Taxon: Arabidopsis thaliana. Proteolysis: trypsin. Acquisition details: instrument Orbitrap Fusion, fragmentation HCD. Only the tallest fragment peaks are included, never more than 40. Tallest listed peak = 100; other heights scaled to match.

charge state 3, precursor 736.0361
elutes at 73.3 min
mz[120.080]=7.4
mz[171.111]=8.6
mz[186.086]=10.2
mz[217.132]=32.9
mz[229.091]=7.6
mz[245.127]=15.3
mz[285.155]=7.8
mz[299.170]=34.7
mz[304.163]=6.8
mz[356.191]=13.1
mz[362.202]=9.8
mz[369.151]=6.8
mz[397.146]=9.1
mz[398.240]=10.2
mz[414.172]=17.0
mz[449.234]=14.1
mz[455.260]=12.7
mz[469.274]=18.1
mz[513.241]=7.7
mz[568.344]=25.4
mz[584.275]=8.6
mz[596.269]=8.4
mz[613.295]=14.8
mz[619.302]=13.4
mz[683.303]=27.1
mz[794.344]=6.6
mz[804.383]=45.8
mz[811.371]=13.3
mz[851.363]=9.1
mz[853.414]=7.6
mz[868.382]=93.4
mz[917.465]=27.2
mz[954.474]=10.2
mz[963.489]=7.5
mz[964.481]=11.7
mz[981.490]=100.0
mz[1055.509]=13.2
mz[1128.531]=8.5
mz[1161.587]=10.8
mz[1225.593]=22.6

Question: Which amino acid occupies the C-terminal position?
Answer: Lysine, i.e. K.

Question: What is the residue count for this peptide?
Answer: 23 residues.

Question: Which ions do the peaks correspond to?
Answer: 362.202 -> y3 +SQK, 449.234 -> y4 +S, 596.269 -> y5 +M(+15.99), 683.303 -> y6 +S, 868.382 -> y8 +GQ, 1128.531 -> y10 +FL, 1225.593 -> y11 +P, 613.295 -> y11^2, 954.474 -> y20^2, 171.111 -> b2 +IG, 299.170 -> b3 +Q, 398.240 -> b4 +V, 469.274 -> b5 +A, 568.344 -> b6 +V, 619.302 -> y6-64, 794.344 -> y7-17, 804.383 -> y8-64, 851.363 -> y8-17, 917.465 -> y9-64, 1161.587 -> y11-64, 963.489 -> b12-18, 964.481 -> b12-17, 186.086 -> internal GQ, 217.132 -> internal PF-28, 229.091 -> internal GGN, 245.127 -> internal PF, 285.155 -> internal GQV, 356.191 -> internal GQVA, 120.080 -> immonium F

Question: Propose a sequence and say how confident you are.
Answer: {"IGQVAVGGAGGNPFLGQSM(+15.99)SSQK": 0.99}

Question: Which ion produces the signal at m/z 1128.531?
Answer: m/z 1128.531 corresponds to y10, i.e. the last 10 residues (FLGQSMSSQK), charge 1+.

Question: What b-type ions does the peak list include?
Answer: b2, b3, b4, b5 and b6.